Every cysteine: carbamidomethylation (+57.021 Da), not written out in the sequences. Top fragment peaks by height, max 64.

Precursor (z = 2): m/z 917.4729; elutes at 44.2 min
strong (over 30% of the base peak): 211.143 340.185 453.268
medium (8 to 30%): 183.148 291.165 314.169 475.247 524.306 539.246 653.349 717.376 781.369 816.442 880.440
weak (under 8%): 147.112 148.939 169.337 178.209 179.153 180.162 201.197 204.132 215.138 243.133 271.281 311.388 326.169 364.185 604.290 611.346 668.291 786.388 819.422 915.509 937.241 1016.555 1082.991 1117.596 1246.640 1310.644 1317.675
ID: (+26.02)-IAELAETTVVIETM(+15.99)SGK
P(correct): 0.90
Modified residues: an acetaldehyde adduct on the N-terminus and oxidation on M14; Error: -7.0 ppm; Explained intensity: 84%; Bond coverage: 12 of 16; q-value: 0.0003; Taxon: Flavobacterium johnsoniae; Neutral mass: 1832.931 Da
Peak identities: y1 (147.11), a2 (183.15), y2 (204.13), b2 (211.14), EL-CO internal (215.14), EL internal (243.13), y3 (291.17), AEL internal (314.17), b3 (340.19), b4 (453.27), y5-CH4SO (475.25), b5 (524.31), y5 (539.25), y6-CH4SO (604.29), b6 (653.35), y6 (668.29), y7-CH4SO (717.38), y7 (781.37), y8-CH4SO (816.44), y8 (880.44), y9-CH4SO (915.51), y10-CH4SO (1016.56), y12-CH4SO (1246.64), y12 (1310.64), y13-CH4SO (1317.68)

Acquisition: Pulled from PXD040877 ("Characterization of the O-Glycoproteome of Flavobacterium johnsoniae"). Sample organism: Flavobacterium johnsoniae UW101. Experimental condition: strain: UW101; material: soluble fraction; extract: SDS-PAGE gel bands, trypsin digest. Protein digestion was performed with trypsin. Mass spectrometer used: Orbitrap Fusion Lumos.